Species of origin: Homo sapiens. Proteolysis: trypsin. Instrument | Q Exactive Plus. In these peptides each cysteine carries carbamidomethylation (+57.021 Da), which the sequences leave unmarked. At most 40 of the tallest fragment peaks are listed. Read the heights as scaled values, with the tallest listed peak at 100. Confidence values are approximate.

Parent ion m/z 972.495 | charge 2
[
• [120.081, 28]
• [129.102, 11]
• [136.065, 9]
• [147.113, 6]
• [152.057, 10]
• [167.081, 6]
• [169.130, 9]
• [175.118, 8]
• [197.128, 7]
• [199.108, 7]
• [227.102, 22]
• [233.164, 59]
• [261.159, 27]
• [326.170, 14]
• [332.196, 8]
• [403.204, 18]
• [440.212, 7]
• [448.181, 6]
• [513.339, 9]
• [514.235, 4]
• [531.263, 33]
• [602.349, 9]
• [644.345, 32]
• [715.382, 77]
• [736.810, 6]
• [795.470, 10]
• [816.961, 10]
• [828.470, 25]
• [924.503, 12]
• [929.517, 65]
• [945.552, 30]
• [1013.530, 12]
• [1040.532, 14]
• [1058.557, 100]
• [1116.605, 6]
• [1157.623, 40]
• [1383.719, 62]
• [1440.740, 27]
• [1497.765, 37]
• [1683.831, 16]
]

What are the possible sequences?
FIADGGPEVETIALQNNR
Confidence: secure

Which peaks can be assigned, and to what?
120.081 imm F, 175.118 y1, 199.108 int(PE-CO), 227.102 int(PE), 233.164 a2, 261.159 b2, 326.170 int(PEV), 332.196 b3, 403.204 y3, 514.235 y4-NH3, 531.263 y4, 644.345 y5, 715.382 y6, 828.470 y7, 929.517 y8, 1058.557 y9, 1157.623 y10, 1383.719 y12, 1440.740 y13, 1497.765 y14, 1683.831 y16

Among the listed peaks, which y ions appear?
y1, y3, y4, y5, y6, y7, y8, y9, y10, y12, y13, y14 and y16.

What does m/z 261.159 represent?
The signal at m/z 261.159 is annotated b2: the first 2 residues (FI), charge 1+.

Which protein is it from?
SURP and G-patch domain-containing protein 1 (SUGP1, Q8IWZ8), residues 273 to 290.